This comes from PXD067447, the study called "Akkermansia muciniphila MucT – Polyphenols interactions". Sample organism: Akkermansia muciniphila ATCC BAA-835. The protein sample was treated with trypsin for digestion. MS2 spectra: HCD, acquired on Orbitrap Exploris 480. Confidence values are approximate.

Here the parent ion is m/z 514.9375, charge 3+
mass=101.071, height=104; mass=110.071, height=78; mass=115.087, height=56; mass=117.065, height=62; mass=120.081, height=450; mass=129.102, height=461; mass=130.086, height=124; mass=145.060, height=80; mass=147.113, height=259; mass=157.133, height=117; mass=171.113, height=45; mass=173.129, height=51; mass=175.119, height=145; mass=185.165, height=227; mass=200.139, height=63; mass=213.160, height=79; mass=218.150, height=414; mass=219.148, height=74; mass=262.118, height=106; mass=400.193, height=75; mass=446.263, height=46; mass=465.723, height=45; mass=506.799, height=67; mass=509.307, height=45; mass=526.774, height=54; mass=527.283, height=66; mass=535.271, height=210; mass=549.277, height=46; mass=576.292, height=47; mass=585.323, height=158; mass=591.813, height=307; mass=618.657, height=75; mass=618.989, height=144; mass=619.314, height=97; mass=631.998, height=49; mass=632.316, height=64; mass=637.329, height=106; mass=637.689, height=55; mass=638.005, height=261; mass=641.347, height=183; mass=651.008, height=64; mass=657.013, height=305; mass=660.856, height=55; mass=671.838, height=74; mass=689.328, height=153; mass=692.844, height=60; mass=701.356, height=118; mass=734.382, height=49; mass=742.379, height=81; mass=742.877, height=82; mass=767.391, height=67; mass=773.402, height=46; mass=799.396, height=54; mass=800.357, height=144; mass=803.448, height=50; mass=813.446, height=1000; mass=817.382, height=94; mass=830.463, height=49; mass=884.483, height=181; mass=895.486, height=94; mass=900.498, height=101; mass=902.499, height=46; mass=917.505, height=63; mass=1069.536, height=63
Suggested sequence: GGFVIC(pam)KEEYAKK (prob. 90%)
Modifications: propionamide on C6
Calculated monoisotopic mass: 1541.7912 Da
Precursor mass error: -0.3 ppm
Explained intensity: 29%
Cleavages seen: 7 of 12
Source protein: Serine hydroxymethyltransferase (glyA, B2UM06)
Protein positions: 382-394
Organism: Akkermansia muciniphila
Interpreted peaks:
immonium F: 120.08
y1-H2O+: 129.10
y1-NH3+: 130.09
y1+: 147.11
b3+: 262.12
y4+: 509.31
y8++: 535.27
y9++: 591.81
y10++: 641.35
y12-H2O++: 734.38
y6+: 767.39
y7+: 895.49
y8+: 1069.54